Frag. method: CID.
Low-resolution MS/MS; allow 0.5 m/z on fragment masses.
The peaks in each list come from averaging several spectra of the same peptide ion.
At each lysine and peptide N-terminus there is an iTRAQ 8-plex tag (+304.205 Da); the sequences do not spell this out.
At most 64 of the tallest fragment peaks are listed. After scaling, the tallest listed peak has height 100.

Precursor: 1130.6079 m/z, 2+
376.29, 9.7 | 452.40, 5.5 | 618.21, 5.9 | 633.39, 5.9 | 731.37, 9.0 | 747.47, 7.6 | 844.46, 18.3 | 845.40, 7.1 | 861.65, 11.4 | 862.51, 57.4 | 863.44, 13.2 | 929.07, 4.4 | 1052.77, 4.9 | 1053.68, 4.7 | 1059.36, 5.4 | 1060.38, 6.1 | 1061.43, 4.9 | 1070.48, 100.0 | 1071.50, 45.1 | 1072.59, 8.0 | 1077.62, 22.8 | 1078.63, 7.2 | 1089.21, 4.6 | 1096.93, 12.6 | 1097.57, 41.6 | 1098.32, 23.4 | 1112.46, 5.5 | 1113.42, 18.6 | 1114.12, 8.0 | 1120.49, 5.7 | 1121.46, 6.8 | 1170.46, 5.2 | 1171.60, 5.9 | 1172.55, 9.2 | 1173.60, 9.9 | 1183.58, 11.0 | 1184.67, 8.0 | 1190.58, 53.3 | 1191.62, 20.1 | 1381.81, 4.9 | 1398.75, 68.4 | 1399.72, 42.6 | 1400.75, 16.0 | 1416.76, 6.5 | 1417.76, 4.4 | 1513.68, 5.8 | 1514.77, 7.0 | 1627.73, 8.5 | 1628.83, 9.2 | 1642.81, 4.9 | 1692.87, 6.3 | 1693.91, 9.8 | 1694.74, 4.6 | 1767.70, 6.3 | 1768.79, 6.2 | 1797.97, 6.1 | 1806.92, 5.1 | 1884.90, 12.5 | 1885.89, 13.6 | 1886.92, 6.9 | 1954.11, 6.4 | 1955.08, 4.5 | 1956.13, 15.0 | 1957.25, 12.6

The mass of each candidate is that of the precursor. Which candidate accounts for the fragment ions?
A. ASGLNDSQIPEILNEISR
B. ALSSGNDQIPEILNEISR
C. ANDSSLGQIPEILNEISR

A; ASGLNDSQIPEILNEISR. Match counts for b and y ions: 19 for A, 12 for B and 12 for C.

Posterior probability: 99%
Annotated peaks: 376.29: b1, 618.21: y5, 633.39: b4, 731.37: y6, 747.47: b5, 844.46: y7, 862.51: b6, 863.44: b6 isotope, 1059.36: b8-H2O, 1060.38: b8-NH3, 1061.43: b8-NH3 isotope, 1070.48: y9, 1071.50: y9 isotope, 1077.62: b8, 1078.63: b8 isotope, 1172.55: b9-H2O, 1173.60: b9-NH3, 1183.58: y10, 1184.67: y10 isotope, 1190.58: b9, 1191.62: b9 isotope, 1381.81: y12-NH3, 1398.75: y12, 1399.72: y12 isotope, 1416.76: b11, 1417.76: b11 isotope, 1513.68: y13, 1627.73: y14, 1628.83: y14 isotope, 1642.81: b13, 1797.97: y16, 1884.90: y17